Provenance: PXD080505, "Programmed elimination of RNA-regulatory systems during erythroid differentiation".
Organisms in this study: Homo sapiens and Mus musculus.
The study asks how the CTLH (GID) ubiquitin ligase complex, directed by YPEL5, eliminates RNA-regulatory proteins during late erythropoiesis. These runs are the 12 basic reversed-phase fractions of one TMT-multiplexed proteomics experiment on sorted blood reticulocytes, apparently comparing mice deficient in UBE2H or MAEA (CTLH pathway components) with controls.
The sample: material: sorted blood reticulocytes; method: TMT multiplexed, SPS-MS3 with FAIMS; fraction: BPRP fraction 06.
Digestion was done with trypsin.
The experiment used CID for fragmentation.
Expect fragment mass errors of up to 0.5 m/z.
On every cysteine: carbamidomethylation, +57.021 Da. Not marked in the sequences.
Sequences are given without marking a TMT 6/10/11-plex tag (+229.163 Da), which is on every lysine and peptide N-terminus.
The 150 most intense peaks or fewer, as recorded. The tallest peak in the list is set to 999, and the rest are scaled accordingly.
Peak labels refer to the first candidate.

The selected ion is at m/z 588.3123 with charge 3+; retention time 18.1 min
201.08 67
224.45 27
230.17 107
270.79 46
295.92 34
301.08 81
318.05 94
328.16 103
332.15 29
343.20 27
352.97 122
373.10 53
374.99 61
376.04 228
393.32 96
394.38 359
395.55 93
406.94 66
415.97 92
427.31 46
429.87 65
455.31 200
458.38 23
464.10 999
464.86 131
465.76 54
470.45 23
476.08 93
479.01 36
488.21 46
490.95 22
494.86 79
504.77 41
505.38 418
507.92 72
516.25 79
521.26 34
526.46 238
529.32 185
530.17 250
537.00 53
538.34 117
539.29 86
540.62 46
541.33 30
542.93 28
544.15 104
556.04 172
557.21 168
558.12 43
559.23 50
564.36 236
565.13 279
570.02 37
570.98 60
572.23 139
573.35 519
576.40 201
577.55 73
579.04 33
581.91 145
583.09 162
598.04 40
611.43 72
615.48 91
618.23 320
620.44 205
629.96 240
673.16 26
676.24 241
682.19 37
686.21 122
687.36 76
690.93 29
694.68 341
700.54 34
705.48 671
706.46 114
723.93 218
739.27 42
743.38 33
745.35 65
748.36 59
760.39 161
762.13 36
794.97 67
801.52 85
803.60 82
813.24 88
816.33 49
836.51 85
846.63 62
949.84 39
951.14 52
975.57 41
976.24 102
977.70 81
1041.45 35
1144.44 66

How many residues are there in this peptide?
11 residues in total.

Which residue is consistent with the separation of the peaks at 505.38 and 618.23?
Peak-to-peak difference 112.85; matches leucine or isoleucine (L/I), residue mass 113.08.

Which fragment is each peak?
376.04 [y1 +K], 505.38 [y2 +E], 618.23 [y3 +L], 705.48 [y4 +S], 836.51 [y5 +M], 476.08 [y6++ +N], 544.15 [y7++ +H], 676.24 [b4], 813.24 [b5 +H], 464.10 [b6++ +N], 530.17 [b7++ +M], 573.35 [b8++ +S], 629.96 [b9++ +L], 694.68 [b10++ +E], 488.21 [y2-NH3], 455.31 [b6-H2O++], 564.36 [b8-H2O++], 301.08 [a1], 706.46 [y4 isotope]

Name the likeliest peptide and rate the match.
{"VMTDHNMSLEK": 0.98}

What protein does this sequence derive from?
RB1-inducible coiled-coil protein 1 (Rb1cc1, Q9ESK9, Mus musculus), residues 1002 to 1012.

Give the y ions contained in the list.
y1, y2, y3, y4, y5, y6 and y7.

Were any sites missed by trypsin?
There are none.

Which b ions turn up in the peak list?
b4, b5, b6, b7, b8, b9 and b10.